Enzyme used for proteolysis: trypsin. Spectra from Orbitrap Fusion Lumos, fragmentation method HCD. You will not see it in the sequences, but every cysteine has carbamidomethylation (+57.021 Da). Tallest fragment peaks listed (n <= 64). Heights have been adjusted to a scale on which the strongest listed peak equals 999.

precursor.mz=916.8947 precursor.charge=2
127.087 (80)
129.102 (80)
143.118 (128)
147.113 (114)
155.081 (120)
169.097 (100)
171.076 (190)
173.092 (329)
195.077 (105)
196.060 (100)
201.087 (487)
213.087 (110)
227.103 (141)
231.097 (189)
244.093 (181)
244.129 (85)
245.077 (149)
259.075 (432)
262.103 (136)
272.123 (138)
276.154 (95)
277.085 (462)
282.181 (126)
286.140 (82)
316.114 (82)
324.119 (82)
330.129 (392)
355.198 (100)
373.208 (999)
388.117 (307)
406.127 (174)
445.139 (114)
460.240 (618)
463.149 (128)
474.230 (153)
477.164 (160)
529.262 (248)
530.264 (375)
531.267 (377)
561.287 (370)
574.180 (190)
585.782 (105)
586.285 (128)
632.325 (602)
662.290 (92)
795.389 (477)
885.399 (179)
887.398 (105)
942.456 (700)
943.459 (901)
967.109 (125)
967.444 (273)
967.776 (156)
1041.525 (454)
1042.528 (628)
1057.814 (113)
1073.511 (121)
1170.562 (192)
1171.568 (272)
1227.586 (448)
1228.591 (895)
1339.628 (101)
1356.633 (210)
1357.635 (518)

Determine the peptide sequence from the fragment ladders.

The 2+ precursor ion, m/z 916.8947, has neutral mass 1831.775 Da.

Series: y; read from: C-terminus; start: water plus a proton (19.018):
y1 147.113: +128.095 = K
y2 276.154: +129.041 = E
y3 373.208: +97.054 = P
y4 460.240: +87.032 = S
y5 561.287: +101.047 = T
y6 632.325: +71.038 = A
y7 795.389: +163.064 = Y
y8 942.456: +147.067 = F
y9 1041.525: +99.069 = V
y10 1170.562: +129.037 = E
y11 1227.586: +57.024 = G
y12 1356.633: +129.047 = E
From the last y ion up to MH+: 476.15 = a gap (residues unknown)

From the N-terminus, the b series, with one proton (1.007) as its origin:
b2 201.087: +200.080 = a gap (could be A + E, in either order)
b3 330.129: +129.042 = E
b4 477.164: +147.035 = M(+15.99)

These singly charged ions give only part of the sequence: <200.080>EM[+15.9949]EGEVFYATSPEK.

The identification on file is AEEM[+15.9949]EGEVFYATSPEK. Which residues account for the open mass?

200.080: AE, 200.080 by calculation
The whole peptide comes to 1831.782 Da, against 1831.775 measured.

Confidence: 99%
Labelled peaks: 129.102 = y1-H2O+; 147.113 = y1+; 173.092 = a2+; 201.087 = b2+; 227.103 = PE internal; 259.075 = EM[+15.9949]-H2O internal; 276.154 = y2+; 277.085 = EM[+15.9949] internal; 286.140 = GEV internal; 316.114 = EGE internal; 330.129 = b3+; 355.198 = y3-H2O+; 373.208 = y3+; 388.117 = EEM[+15.9949]-H2O internal; 406.127 = EEM[+15.9949] internal; 460.240 = y4+; 463.149 = EM[+15.9949]EG internal; 477.164 = b4+; 561.287 = y5+; 585.782 = y10++; 586.285 = y10++ isotope; 632.325 = y6+; 795.389 = y7+; 942.456 = y8+; 1041.525 = y9+; 1170.562 = y10+; 1171.568 = y10+ isotope; 1227.586 = y11+; 1356.633 = y12+